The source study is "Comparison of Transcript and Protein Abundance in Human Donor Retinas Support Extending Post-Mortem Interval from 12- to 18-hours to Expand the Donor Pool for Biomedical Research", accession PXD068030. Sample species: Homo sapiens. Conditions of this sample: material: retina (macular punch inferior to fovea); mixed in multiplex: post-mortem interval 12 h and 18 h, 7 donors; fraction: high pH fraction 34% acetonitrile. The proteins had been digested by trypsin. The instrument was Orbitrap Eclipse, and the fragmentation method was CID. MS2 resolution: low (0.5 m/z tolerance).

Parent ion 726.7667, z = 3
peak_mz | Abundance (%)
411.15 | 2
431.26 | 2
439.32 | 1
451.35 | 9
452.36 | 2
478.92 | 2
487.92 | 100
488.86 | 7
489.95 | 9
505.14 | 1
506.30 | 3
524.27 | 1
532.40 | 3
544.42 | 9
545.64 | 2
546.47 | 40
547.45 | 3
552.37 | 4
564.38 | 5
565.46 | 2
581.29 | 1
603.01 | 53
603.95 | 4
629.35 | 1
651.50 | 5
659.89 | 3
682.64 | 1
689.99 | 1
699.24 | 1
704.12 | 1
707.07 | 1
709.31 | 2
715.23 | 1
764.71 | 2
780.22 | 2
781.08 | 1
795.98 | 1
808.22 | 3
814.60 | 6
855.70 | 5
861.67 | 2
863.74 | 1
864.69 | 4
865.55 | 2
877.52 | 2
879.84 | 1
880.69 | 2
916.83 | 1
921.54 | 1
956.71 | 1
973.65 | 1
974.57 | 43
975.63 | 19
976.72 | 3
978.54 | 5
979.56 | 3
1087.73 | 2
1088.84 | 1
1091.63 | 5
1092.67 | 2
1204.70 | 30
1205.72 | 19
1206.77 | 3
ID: (tmtpro)-IYPGWGILPPESIK(tmtpro)
Probability correct: 99%
Runners-up: none found
Molecular formula: C93[13C]14H166N18[15N]4O25; Calculated monoisotopic mass: 2177.2746 Da; Backbone bonds with an ion: 6 of 13; From protein: Sterile alpha motif domain-containing protein 7 (SAMD7, Q7Z3H4); Position in protein: 68-81; Neutral mass: 2177.278 Da
Peak assignments: y6^2 = 487.92, b8^2 = 603.01, y6 = 974.57, b7^2 = 546.47, b8 = 1204.70, b8 M+1 = 1205.72, y6 M+1 = 975.63, y7^2 = 544.42, b6^2 = 489.95, y1 = 451.35, b7 = 1091.63, y2 = 564.38, b6 = 978.54, b13^2 = 864.69, b6 M+1 = 979.56, b7 M+1 = 1092.67, y5 = 877.52, y1 M+1 = 452.36, y2 M+1 = 565.46